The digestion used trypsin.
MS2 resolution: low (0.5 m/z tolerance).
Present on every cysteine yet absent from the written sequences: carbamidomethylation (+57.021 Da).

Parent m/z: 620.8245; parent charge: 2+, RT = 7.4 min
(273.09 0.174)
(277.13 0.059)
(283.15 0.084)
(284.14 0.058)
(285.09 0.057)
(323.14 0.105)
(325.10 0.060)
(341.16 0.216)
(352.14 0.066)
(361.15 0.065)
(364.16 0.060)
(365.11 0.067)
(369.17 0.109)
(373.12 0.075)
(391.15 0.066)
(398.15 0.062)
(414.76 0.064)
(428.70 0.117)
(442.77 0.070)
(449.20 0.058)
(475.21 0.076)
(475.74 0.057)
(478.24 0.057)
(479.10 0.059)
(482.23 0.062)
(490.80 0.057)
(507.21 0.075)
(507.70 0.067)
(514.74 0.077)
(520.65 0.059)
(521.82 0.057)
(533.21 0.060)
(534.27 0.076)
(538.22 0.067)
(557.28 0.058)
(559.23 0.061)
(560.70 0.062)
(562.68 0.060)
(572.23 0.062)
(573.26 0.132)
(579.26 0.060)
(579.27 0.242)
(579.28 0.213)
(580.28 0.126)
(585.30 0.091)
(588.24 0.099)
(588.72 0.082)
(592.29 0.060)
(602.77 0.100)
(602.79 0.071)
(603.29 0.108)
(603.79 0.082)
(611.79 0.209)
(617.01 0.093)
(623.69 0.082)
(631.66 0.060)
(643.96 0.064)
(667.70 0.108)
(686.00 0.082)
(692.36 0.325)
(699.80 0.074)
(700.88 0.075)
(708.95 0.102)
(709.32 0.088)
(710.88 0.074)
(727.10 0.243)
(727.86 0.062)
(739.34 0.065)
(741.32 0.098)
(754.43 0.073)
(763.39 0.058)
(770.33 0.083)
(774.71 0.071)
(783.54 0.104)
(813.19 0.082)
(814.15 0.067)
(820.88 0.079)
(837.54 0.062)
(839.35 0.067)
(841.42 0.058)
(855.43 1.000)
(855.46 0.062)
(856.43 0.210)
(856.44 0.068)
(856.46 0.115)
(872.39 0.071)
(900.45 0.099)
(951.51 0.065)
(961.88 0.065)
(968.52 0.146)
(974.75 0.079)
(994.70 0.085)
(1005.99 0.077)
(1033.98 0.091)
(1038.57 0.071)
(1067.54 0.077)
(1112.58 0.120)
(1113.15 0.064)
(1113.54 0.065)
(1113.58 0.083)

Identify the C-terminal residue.
Lysine, i.e. K.

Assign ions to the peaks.
284.14 is y2 +HK | 341.16 is y3 +G | 478.24 is y4 +H | 579.27 is y5 +T | 692.36 is y6 +I | 855.43 is y7 +Y | 968.52 is y8 +I | 1112.58 is y10 +GS | 273.09 is b4 | 763.39 is b8 | 900.45 is b9 +H | 323.14 is y3-18 | 951.51 is y8-17 | 1038.57 is y9-17 | 611.79 is precursor-18^2+

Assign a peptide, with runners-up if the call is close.
GAGSIYITHGHK [near certain, 99%]